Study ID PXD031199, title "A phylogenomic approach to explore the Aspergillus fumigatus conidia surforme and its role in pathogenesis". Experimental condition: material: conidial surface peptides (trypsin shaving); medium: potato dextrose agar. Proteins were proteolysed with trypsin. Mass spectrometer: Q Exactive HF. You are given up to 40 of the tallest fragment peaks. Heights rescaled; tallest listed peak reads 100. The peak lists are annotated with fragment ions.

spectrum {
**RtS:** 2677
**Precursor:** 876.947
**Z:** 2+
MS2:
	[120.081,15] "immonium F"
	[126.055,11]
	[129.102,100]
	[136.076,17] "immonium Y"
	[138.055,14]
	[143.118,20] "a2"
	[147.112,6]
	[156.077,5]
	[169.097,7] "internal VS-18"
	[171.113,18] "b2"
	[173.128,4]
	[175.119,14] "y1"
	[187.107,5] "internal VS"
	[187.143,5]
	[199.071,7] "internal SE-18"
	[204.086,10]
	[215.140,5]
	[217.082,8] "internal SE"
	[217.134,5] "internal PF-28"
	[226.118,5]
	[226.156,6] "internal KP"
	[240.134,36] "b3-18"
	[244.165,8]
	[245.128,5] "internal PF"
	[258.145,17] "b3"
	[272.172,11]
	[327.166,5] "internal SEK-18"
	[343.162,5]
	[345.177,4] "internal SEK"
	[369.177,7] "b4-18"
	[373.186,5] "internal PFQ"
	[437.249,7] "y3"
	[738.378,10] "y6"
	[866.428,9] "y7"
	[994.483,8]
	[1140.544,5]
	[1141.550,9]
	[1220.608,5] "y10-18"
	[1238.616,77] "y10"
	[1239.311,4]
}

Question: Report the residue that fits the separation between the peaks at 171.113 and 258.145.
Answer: Observed 87.032, residue mass 87.032, matched to serine (S).

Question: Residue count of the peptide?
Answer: Residues: 15.

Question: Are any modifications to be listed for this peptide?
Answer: No reportable modification.

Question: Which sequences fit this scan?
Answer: AVSEKPFQQATEYVR [secure, 99%]

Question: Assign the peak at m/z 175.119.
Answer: m/z 175.119 is identified as y1, representing the last residue (R), charge 1+.

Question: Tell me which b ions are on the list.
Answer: b2 and b3.

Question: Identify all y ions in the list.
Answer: y1, y3, y6, y7 and y10.

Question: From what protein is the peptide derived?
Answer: alcohol dehydrogenase (Aud_009648, A0A8E0R290, Aspergillus udagawae), residues 252 to 266; it is shared, with other genes numbering 4.